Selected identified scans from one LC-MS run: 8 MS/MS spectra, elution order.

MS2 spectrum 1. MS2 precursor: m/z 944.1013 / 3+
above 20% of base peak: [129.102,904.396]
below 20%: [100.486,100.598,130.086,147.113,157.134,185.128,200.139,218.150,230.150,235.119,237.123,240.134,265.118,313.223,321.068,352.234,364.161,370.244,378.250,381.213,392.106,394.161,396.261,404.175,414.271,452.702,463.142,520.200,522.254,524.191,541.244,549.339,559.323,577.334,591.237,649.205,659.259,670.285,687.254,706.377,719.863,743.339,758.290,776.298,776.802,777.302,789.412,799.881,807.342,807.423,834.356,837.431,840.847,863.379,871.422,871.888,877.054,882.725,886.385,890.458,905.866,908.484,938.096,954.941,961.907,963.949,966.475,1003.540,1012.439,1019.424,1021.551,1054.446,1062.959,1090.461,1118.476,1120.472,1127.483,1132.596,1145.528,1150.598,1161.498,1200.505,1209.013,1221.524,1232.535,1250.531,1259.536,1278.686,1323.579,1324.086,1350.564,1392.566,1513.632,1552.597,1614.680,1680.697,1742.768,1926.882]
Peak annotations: [(147.113, "y1"), (218.150, "y2"), (381.213, "y3"), (541.244, "y4"), (670.285, "y5"), (807.342, "y6"), (404.175, "y6++"), (904.396, "y7"), (452.702, "y7++"), (1019.424, "y8"), (1090.461, "y9"), (1161.498, "y10"), (1232.535, "y11"), (1392.566, "y12"), (1552.597, "y13"), (776.802, "y13++"), (1680.697, "y14"), (840.847, "y14++"), (961.907, "y16++"), (1012.439, "y17++"), (1062.959, "y18++"), (1127.483, "y19++"), (1209.013, "y20++"), (1259.536, "y21++"), (1323.579, "y22++"), (882.725, "y22+++"), (185.128, "b2"), (313.223, "b3"), (414.271, "b4"), (577.334, "b5"), (706.377, "b6"), (807.423, "b7"), (1021.551, "b9"), (1150.598, "b10"), (1278.686, "b11"), (719.863, "b12++"), (799.881, "b13++"), (1926.882, "b17"), (963.949, "b17++"), (1145.528, "b20++"), (129.102, "y1-H2O"), (130.086, "y1-NH3"), (200.139, "y2-H2O"), (886.385, "y7-H2O"), (1054.446, "y18-NH3++"), (1118.476, "y19-H2O++"), (1200.505, "y20-NH3++"), (1250.531, "y21-H2O++"), (396.261, "b4-H2O"), (559.323, "b5-H2O"), (789.412, "b7-H2O"), (890.458, "b8-H2O"), (1003.540, "b9-H2O"), (1132.596, "b10-H2O"), (954.941, "b17-H2O++"), (157.134, "a2"), (549.339, "a5"), (938.096, "prec-H2O+++"), (230.150, "internal-KT"), (235.119, "internal-PH"), (237.123, "internal-TY-CO"), (265.118, "internal-TY"), (321.068, "internal-C(cam)C(cam)"), (364.161, "internal-PHE"), (392.106, "internal-C(cam)C(cam)A"), (394.161, "internal-TYE"), (463.142, "internal-C(cam)C(cam)AA"), (520.200, "internal-KC(cam)C(cam)A"), (522.254, "internal-KTYE"), (524.191, "internal-PHEC(cam)"), (687.254, "internal-PHEC(cam)Y"), (758.290, "internal-PHEC(cam)YA"), (1324.086, "y22++ isotope")]
Proposed sequence: LAKTYETTLEKC(cam)C(cam)AAADPHEC(cam)YAK (confident)

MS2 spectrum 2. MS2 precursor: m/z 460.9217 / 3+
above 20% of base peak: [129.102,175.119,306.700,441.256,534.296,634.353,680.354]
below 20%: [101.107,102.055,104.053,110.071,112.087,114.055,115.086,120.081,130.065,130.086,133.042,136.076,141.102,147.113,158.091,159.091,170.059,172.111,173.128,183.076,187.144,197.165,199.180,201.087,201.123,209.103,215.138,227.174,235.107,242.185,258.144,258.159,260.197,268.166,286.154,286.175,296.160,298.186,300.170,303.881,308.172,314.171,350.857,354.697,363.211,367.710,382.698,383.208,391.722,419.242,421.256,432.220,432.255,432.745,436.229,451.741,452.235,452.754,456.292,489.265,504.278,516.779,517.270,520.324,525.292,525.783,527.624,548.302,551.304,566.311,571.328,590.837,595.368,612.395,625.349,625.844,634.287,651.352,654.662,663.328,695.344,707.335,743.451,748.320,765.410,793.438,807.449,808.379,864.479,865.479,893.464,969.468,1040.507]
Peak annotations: [(175.119, "y1"), (432.255, "y4"), (363.211, "y6++"), (391.722, "y7++"), (441.256, "y8++"), (534.296, "y9++"), (590.837, "y10++"), (634.353, "y11++"), (114.055, "b1"), (201.087, "b2"), (314.171, "b3"), (158.091, "y1-NH3"), (571.328, "y5-NH3"), (354.697, "y6-NH3++"), (765.410, "y7-NH3"), (383.208, "y7-NH3++"), (864.479, "y8-NH3"), (432.745, "y8-NH3++"), (525.292, "y9-H2O++"), (525.783, "y9-NH3++"), (625.349, "y11-H2O++"), (625.844, "y11-NH3++"), (183.076, "b2-H2O"), (296.160, "b3-H2O"), (286.175, "a3"), (173.128, "internal-SI-CO"), (201.123, "internal-SI"), (258.144, "internal-GTV"), (258.159, "internal-WV-CO"), (286.154, "internal-WV"), (300.170, "internal-IW"), (452.235, "internal-HRGT"), (110.071, "immonium H"), (112.087, "immonium R-NH3"), (159.091, "immonium W"), (865.479, "y8-NH3 isotope")]
Proposed sequence: (ac)-ASIWVGHRGTVR (confident)
Probable co-eluting peptide: AHVIVMAATNRPNSIDPALRR [z=5] - b2 209.103, b3 308.172, b4 421.256, b5 520.324, y5 612.395, b8 793.438

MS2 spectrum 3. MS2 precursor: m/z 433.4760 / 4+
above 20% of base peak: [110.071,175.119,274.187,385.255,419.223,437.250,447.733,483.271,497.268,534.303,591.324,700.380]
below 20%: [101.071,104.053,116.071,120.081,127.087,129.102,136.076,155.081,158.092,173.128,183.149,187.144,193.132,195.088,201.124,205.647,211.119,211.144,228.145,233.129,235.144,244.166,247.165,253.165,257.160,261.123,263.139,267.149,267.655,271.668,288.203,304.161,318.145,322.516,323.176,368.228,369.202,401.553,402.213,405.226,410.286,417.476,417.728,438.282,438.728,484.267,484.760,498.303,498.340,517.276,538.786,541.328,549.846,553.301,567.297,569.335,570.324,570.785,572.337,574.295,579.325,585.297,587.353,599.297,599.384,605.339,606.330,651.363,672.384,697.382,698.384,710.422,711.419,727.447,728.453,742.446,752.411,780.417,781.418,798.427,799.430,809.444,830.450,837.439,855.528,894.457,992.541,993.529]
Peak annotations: [(175.119, "y1"), (274.187, "y2"), (437.250, "y3"), (534.303, "y4"), (267.655, "y4++"), (591.324, "y5"), (498.303, "b4"), (569.335, "b5"), (700.380, "b6"), (837.439, "b7"), (419.223, "b7++"), (894.457, "b8"), (447.733, "b8++"), (993.529, "b9"), (497.268, "b9++"), (570.785, "b10++"), (599.297, "b11++"), (158.092, "y1-NH3"), (257.160, "y2-NH3"), (517.276, "y4-NH3"), (574.295, "y5-NH3"), (830.450, "y8-CH4SO"), (253.165, "b2-NH3"), (127.087, "b2-NH3++"), (438.728, "b8-H2O++"), (672.384, "a6"), (809.444, "a7"), (417.476, "prec-CH4SO++++"), (155.081, "internal-GP"), (195.088, "internal-HG"), (233.129, "internal-PY-CO"), (235.144, "internal-YV-CO"), (261.123, "internal-PY"), (263.139, "internal-YV"), (318.145, "internal-GPY"), (104.053, "immonium M"), (110.071, "immonium H"), (136.076, "immonium Y"), (417.728, "prec-CH4SO++++ isotope")]
Proposed sequence: IRIDAMHGVM(ox)GPYVR (confident)
Probable co-eluting peptide: ARPLMQTLPLR [z=3] - b2 228.145, y2 288.203, y3 385.255, b4 438.282, y4 498.340, y5 599.384, b6 697.382, y6 727.447, b7 798.427

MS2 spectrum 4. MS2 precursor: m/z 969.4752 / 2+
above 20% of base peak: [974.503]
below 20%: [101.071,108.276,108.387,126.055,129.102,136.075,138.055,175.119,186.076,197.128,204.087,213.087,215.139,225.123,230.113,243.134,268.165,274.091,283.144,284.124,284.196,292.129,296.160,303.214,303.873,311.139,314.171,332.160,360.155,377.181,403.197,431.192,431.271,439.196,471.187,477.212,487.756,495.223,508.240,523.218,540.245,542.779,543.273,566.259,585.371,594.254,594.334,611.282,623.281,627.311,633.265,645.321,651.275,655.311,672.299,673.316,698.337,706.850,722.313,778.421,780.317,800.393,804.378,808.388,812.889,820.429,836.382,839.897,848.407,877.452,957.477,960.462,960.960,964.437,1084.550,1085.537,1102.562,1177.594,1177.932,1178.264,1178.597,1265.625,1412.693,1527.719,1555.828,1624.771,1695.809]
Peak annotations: [(175.119, "y1"), (303.214, "y2"), (431.271, "y3"), (594.334, "y4"), (820.429, "y6"), (877.452, "y7"), (974.503, "y8"), (487.756, "y8++"), (1102.562, "y9"), (1265.625, "y10"), (1412.693, "y11"), (706.850, "y11++"), (1527.719, "y12"), (1624.771, "y13"), (812.889, "y13++"), (1695.809, "y14"), (848.407, "y14++"), (243.134, "b2"), (314.171, "b3"), (673.316, "b6"), (836.382, "b7"), (964.437, "b8"), (957.477, "y8-NH3"), (1084.550, "y9-H2O"), (1085.537, "y9-NH3"), (542.779, "y9-H2O++"), (543.273, "y9-NH3++"), (698.337, "y11-NH3++"), (804.378, "y13-NH3++"), (839.897, "y14-NH3++"), (225.123, "b2-H2O"), (296.160, "b3-H2O"), (508.240, "b5-H2O"), (655.311, "b6-H2O"), (215.139, "a2"), (645.321, "a6"), (808.388, "a7"), (960.462, "prec-H2O++"), (960.960, "prec-NH3++"), (213.087, "internal-PD"), (283.144, "internal-FY-CO"), (284.124, "internal-APD"), (292.129, "internal-YQ"), (311.139, "internal-FY"), (360.155, "internal-PDF"), (431.192, "internal-APDF"), (439.196, "internal-FYQ"), (523.218, "internal-PDFY"), (651.275, "internal-PDFYQ"), (672.299, "internal-PGPEYQ"), (101.071, "immonium Q"), (136.075, "immonium Y")]
Proposed sequence: ELAPDFYQPGPEYQKR (confident)

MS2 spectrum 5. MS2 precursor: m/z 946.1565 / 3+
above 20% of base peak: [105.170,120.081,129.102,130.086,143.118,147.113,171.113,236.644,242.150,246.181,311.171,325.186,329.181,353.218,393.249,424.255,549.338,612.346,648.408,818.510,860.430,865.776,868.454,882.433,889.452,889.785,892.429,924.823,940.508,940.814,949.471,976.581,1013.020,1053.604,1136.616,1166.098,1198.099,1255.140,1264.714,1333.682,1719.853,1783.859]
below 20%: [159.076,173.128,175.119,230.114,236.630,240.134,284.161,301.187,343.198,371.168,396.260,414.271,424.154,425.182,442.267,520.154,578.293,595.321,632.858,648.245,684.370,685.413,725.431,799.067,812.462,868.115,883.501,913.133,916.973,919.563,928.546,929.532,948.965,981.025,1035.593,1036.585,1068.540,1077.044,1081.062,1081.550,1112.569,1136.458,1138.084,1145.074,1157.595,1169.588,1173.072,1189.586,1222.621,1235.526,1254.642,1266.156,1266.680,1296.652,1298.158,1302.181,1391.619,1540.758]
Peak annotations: [(147.113, "y1"), (246.181, "y2"), (393.249, "y3"), (549.338, "y5"), (648.408, "y6"), (818.510, "y8"), (919.563, "y9"), (976.581, "y10"), (1136.616, "y11"), (1264.714, "y12"), (632.858, "y12++"), (1783.859, "y16"), (892.429, "y16++"), (948.965, "y17++"), (1013.020, "y18++"), (1077.044, "y19++"), (1112.569, "y20++"), (1169.588, "y21++"), (1198.099, "y22++"), (1254.642, "y23++"), (1298.158, "y24++"), (865.776, "y24+++"), (1333.682, "y25++"), (889.452, "y25+++"), (913.133, "y26+++"), (171.113, "b2"), (242.150, "b3"), (329.181, "b4"), (442.267, "b5"), (684.370, "b8"), (1053.604, "b11"), (1173.072, "b23++"), (129.102, "y1-H2O"), (130.086, "y1-NH3"), (1719.853, "y16-CH4SO"), (860.430, "y16-CH4SO++"), (916.973, "y17-CH4SO++"), (981.025, "y18-CH4SO++"), (1068.540, "y19-NH3++"), (1166.098, "y22-CH4SO++"), (1189.586, "y22-NH3++"), (1266.156, "y24-CH4SO++"), (311.171, "b4-H2O"), (424.255, "b5-H2O"), (595.321, "b7-H2O"), (1035.593, "b11-H2O"), (1036.585, "b11-NH3"), (143.118, "a2"), (301.187, "a4"), (414.271, "a5"), (924.823, "prec-CH4SO+++"), (159.076, "internal-AS"), (230.114, "internal-AAS"), (343.198, "internal-AASI"), (371.168, "internal-GNAQ"), (520.154, "internal-PM(ox)C(cam)D"), (648.245, "internal-PM(ox)C(cam)DK"), (120.081, "immonium F"), (889.785, "y25+++ isotope"), (949.471, "y17++ isotope"), (1255.140, "y23++ isotope")]
Proposed sequence: VAASIGNAQKLPM(ox)C(cam)DKC(cam)GTGIVGVFVK (confident)

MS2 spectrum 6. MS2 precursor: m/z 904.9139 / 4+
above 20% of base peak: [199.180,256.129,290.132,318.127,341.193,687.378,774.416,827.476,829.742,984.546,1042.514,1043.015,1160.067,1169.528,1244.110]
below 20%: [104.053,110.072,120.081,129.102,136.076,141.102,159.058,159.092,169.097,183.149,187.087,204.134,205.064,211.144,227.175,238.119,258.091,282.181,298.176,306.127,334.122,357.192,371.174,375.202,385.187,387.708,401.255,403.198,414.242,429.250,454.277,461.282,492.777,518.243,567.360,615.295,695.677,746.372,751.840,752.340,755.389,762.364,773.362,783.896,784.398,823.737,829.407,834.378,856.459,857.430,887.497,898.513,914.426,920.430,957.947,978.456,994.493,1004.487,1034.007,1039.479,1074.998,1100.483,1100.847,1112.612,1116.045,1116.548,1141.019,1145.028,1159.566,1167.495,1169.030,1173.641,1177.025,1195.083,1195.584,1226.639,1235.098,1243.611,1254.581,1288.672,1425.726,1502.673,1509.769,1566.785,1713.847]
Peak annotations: [(204.134, "y2"), (341.193, "y3"), (454.277, "y4"), (567.360, "y5"), (827.476, "y7"), (414.242, "y7++"), (898.513, "y8"), (1173.641, "y10"), (1288.672, "y11"), (1425.726, "y12"), (914.426, "y15++"), (957.947, "y16++"), (1039.479, "y17++"), (1074.998, "y18++"), (1169.030, "y20++"), (334.122, "b2"), (615.295, "b5"), (762.364, "b6"), (1167.495, "b11"), (129.102, "y1-H2O"), (755.389, "b7-CH4SO"), (306.127, "a2"), (282.181, "internal-PLA"), (429.250, "internal-PLAF"), (104.053, "immonium M"), (110.072, "immonium H"), (120.081, "immonium F"), (136.076, "immonium Y"), (159.092, "immonium W"), (1169.528, "y20++ isotope")]
Proposed sequence: M(ox)WPLAFGSGM(ox)GLGMAYSNC(cam)QHDFQAPYLLHGK (probable); or M(ox)WPLAFGSGMGLGM(ox)AYSNC(cam)QHDFQAPYLLHGK (unlikely)
Localization is not certain.

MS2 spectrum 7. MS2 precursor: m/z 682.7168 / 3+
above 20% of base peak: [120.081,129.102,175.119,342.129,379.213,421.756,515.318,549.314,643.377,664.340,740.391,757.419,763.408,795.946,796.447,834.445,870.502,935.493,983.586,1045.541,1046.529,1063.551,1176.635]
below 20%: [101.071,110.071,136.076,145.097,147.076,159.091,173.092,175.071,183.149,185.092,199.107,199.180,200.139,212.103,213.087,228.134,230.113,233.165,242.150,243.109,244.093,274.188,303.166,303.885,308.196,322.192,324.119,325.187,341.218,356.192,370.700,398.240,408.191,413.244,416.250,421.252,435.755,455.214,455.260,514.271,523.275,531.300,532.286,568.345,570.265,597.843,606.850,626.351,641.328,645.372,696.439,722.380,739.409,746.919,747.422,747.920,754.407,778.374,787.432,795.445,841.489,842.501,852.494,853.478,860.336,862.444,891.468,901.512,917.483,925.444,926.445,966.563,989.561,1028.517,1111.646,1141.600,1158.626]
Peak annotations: [(175.119, "y1"), (274.188, "y2"), (421.252, "y3"), (549.314, "y4"), (664.340, "y5"), (763.408, "y6"), (834.445, "y7"), (935.493, "y8"), (1063.551, "y9"), (1176.635, "y10"), (175.071, "b2"), (303.166, "b3"), (416.250, "b4"), (515.318, "b5"), (643.377, "b6"), (322.192, "b6++"), (757.419, "b7"), (379.213, "b7++"), (870.502, "b8"), (435.755, "b8++"), (983.586, "b9"), (1111.646, "b10"), (606.850, "b11++"), (531.300, "y4-H2O"), (917.483, "y8-H2O"), (1045.541, "y9-H2O"), (1046.529, "y9-NH3"), (523.275, "y9-H2O++"), (1158.626, "y10-H2O"), (398.240, "b4-H2O"), (626.351, "b6-NH3"), (739.409, "b7-H2O"), (740.391, "b7-NH3"), (370.700, "b7-NH3++"), (852.494, "b8-H2O"), (853.478, "b8-NH3"), (966.563, "b9-NH3"), (597.843, "b11-H2O++"), (147.076, "a2"), (145.097, "internal-TA-CO"), (173.092, "internal-TA"), (200.139, "internal-VQ-CO"), (212.103, "internal-QT-H2O"), (228.134, "internal-VQ"), (230.113, "internal-QT"), (242.150, "internal-IQ"), (243.109, "internal-QN"), (244.093, "internal-DQ"), (341.218, "internal-LVQ"), (356.192, "internal-QNI"), (455.260, "internal-LVQN"), (101.071, "immonium Q"), (120.081, "immonium F")]
Proposed sequence: SSKLVQNIIQTAVDQFVR (confident)

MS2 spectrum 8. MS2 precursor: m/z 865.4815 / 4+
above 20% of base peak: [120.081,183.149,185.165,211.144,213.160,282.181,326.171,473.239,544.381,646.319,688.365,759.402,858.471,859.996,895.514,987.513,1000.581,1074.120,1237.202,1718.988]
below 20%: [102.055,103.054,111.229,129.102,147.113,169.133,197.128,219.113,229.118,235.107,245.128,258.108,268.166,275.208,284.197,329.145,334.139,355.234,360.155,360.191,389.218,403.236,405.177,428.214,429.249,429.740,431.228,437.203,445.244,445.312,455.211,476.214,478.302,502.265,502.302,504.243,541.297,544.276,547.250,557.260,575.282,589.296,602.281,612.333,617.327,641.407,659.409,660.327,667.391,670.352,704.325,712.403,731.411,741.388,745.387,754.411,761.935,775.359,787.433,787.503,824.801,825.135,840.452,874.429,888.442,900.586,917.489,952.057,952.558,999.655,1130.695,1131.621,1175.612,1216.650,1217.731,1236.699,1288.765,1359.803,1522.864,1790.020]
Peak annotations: [(147.113, "y1"), (275.208, "y2"), (445.312, "y4"), (544.381, "y5"), (659.409, "y6"), (787.503, "y7"), (900.586, "y8"), (999.655, "y9"), (1130.695, "y10"), (1217.731, "y11"), (1288.765, "y12"), (1359.803, "y13"), (1522.864, "y14"), (761.935, "y14++"), (1718.988, "y16"), (859.996, "y16++"), (1790.020, "y17"), (895.514, "y17++"), (952.057, "y18++"), (1000.581, "y19++"), (667.391, "y19+++"), (1074.120, "y20++"), (1131.621, "y21++"), (1236.699, "y23++"), (824.801, "y23+++"), (213.160, "b2"), (284.197, "b3"), (502.302, "b5"), (617.327, "b6"), (688.365, "b7"), (759.402, "b8"), (858.471, "b9"), (987.513, "b10"), (129.102, "y1-H2O"), (670.352, "b7-H2O"), (741.388, "b8-H2O"), (185.165, "a2"), (731.411, "a8"), (169.133, "internal-PV-CO"), (183.149, "internal-PI-CO"), (197.128, "internal-PV"), (211.144, "internal-PI"), (219.113, "internal-AF"), (229.118, "internal-VE"), (235.107, "internal-YA"), (245.128, "internal-FP"), (258.108, "internal-ADA"), (268.166, "internal-APV"), (282.181, "internal-PIA"), (326.171, "internal-VEP"), (329.145, "internal-ADAA"), (334.139, "internal-FAD"), (360.155, "internal-DFP"), (360.191, "internal-PVY"), (389.218, "internal-VAFA"), (405.177, "internal-AFAD"), (429.249, "internal-FPIA"), (431.228, "internal-APVY"), (455.211, "internal-EPID"), (473.239, "internal-PIDF"), (478.302, "internal-PIAPV"), (502.265, "internal-PVYAA"), (589.296, "internal-PVYAAS"), (102.055, "immonium E"), (120.081, "immonium F"), (825.135, "y23+++ isotope"), (952.558, "y18++ isotope"), (1237.202, "y23++ isotope")]
Proposed sequence: IVAFADAAVEPIDFPIAPVYAASMVLKDVGLKK (confident)

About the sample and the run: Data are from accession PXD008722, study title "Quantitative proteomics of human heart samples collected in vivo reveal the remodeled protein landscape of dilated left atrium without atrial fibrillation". Organism of origin: Homo sapiens. Deep label-free proteomics of cardiac biopsies taken during mitral valve surgery from patients with mitral valve regurgitation and dilated left atrium but no atrial fibrillation, comparing right atrium, left atrium and left ventricle. These runs cover only right atrial biopsies from three individuals, each pre-fractionated into 12 high-pH fractions. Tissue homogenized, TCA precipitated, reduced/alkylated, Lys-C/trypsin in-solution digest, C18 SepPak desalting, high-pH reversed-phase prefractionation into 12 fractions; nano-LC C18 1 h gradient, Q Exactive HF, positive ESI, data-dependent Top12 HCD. Sample conditions: material: right atrium biopsy; clinical group: mitral valve regurgitation; fraction: 6. Digestion of the proteins employed trypsin. Precursors were fragmented using HCD.